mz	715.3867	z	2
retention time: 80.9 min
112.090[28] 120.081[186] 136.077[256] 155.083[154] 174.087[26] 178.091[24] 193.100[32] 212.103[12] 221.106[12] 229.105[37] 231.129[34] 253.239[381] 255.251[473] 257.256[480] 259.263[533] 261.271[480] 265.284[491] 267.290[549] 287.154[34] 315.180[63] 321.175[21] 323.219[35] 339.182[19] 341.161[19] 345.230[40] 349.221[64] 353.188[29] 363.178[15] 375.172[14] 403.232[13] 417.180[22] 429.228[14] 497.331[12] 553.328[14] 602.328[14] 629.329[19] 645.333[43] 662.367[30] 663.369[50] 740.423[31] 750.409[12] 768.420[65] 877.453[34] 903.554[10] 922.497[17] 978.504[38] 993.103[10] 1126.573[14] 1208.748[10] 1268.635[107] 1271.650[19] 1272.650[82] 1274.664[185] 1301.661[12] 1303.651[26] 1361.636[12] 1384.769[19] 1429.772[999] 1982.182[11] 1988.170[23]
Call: [TMTpro]-FTSQPGYIGR
Probability: 90%
Mods: a TMTpro tag on the N-terminus
Molecular formula: C59[13C]7H101N15[15N]2O18
Error: -6.8 ppm
Share of listed intensity explained: 27%
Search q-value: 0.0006
Order not fixed by the main ion series: S3-Q4, P5-G6, I8-R10
Peak labels: immonium F 120.08, immonium Y 136.08, y3 345.23, b2 553.33, y6-17 645.33, y6 662.37, a4 740.42, b4-18 750.41, b4 768.42, y8 877.45, b6 922.50, y9 978.50, parent 1429.77

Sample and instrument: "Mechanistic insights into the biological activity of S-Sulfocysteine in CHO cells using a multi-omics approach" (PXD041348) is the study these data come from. Species of origin: Cricetulus griseus. The sample: run type: fraction series; strain: CHO-K1 GS; material: cells; extract: tryptic peptides, high pH reversed-phase fraction; fraction: fraction 3. The protease used was trypsin. The spectra were recorded on timsTOF Pro.